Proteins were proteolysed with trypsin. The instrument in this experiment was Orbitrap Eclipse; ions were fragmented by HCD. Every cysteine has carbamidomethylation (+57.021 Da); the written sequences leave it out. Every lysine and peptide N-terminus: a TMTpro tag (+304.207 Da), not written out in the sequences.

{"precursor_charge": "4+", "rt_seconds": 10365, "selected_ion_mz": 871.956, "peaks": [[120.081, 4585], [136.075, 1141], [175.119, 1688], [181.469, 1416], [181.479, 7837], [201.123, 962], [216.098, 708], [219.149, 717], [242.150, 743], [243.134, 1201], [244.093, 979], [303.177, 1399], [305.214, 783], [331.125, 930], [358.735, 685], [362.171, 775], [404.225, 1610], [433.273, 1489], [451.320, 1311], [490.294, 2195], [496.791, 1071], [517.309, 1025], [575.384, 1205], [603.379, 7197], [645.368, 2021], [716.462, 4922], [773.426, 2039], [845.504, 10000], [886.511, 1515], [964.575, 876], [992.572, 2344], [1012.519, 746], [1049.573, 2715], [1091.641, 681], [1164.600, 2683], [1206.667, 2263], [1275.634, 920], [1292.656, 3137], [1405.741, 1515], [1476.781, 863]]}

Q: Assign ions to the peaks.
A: y1 +R at 175.119, y3 +GA at 303.177, y4 +T at 404.225, y5 +L at 517.309, y6 +Q at 645.368, y7 +Q at 773.426, y8 +L at 886.511, y9 +Y at 1049.573, y10 +D at 1164.600, y11 +Q at 1292.656, y12 +I at 1405.741, y13 +A at 1476.781, b1 +Q at 433.273, b2 +G at 490.294, b3 +L at 603.379, b4 +L at 716.462, b5 +E at 845.504, b6 +F at 992.572, b7 +V at 1091.641, b8 +D at 1206.667, y11-NH3 at 1275.634, a3 at 575.384, a6 at 964.575, internal TN at 216.098, internal IQ at 242.150, internal LE at 243.134, internal QD at 244.093, internal FVD at 362.171, Imm-F at 120.081, Imm-Y at 136.075, tag ion at 305.214

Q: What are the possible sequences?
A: QGLLEFVDITATNNTSAIQDYLQQLTGAR (90%)

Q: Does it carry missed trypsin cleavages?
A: No site was missed.